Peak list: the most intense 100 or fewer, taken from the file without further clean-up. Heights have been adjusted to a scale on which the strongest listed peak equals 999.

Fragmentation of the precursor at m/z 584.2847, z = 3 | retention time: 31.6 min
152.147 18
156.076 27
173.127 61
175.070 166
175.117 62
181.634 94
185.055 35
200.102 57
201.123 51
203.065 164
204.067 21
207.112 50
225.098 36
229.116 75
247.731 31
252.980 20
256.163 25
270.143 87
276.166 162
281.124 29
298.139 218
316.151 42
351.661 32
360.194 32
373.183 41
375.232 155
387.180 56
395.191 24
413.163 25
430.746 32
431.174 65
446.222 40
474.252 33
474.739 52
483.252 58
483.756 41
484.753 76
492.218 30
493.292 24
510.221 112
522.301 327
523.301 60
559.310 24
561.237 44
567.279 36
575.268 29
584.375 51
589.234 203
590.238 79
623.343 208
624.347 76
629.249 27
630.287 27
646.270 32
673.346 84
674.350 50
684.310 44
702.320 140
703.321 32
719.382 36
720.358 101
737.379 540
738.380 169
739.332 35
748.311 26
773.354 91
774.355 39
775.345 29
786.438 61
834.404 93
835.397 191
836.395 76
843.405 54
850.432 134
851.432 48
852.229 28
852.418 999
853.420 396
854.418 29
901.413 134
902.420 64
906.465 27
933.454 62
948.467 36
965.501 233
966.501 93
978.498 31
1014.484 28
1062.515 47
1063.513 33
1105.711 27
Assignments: 225.098 b2; 351.661 b6++; 387.180 b7++; 395.191 y3; 446.222 y4-CH4SO; 492.218 y4-H2O; 510.221 y4; 559.310 y5-CH4SO; 561.237 a5; 589.234 b5; 590.238 b5 13C; 673.346 y6-CH4SO; 674.350 y6-CH4SO 13C; 684.310 b6-H2O; 702.320 b6; 703.321 b6 13C; 720.358 y12++; 773.354 b7; 774.355 b7 13C; 850.432 y7; 851.432 y7 13C; 901.413 b8; 902.420 b8 13C; 978.498 y8; 1014.484 b9
Proposed sequence: SHSNYLAQINIDM(ox)TK
Posterior probability: 99%
Elemental formula: C74H119N21O26S
Theoretical neutral mass: 1749.8356 Da
Mass error: -1.9 ppm
Matched intensity: 21%
Backbone bonds with an ion: 9 of 14
Species: Saccharomyces cerevisiae
Order not fixed by the main ion series: S1-H2, N4-Y5, N10-I11, M13-K15

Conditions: This one is from Saccharomyces cerevisiae. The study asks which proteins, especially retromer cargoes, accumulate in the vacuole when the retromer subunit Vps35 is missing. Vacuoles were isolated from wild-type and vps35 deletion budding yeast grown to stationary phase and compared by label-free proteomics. Conditions of this sample: strain: BY4741; material: isolated vacuoles; genotype: wild type; time: stationary phase. Proteins were proteolysed with trypsin. Spectra were recorded on Orbitrap Eclipse using HCD fragmentation.